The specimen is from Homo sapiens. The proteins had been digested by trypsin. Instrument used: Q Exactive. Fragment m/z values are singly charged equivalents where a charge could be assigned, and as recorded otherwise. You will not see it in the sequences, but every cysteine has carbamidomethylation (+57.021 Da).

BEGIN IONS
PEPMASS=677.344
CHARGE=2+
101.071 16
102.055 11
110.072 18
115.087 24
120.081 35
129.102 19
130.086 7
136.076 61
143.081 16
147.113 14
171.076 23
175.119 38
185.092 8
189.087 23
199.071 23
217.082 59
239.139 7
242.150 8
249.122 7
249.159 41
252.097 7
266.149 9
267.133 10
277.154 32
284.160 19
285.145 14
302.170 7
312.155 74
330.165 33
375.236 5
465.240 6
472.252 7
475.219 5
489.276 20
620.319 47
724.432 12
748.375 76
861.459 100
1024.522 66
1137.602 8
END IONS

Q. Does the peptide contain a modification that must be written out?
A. Yes, the peptide carries deamidation on N1.

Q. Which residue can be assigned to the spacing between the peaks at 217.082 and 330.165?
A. The separation is 113.083, consistent with leucine or isoleucine (L/I) at residue mass 113.084.

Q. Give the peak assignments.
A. 861.459 [y7], 748.375 [y6], 312.155 [b3-H2O], 1024.522 [y8], 136.076 [Y immonium], 217.082 [b2], 620.319 [y5], 249.159 [internal-LY-CO], 175.119 [y1], 330.165 [b3], 277.154 [internal-LY], 199.071 [b2-H2O], 189.087 [a2], 489.276 [y4], 101.071 [Q immonium], 1137.602 [y9], 242.150 [internal-LQ], 472.252 [y4-NH3], 302.170 [a3], 375.236 [y3], 475.219 [b4-H2O]

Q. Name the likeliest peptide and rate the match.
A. N(+0.98)TLYLQMNSLR
Est. probability: 0.98

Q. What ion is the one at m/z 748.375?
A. m/z 748.375 is labelled y6, which refers to the last 6 residues (QMNSLR), charge 1+.

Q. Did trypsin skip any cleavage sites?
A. Missed sites: 0.

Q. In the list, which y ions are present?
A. y1, y3, y4, y5, y6, y7, y8 and y9.

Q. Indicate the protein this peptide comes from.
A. Immunoglobulin heavy variable 3-30-5 (IGHV3-30-5, P0DP03), residues 96 to 106; it is shared, with other genes numbering 6.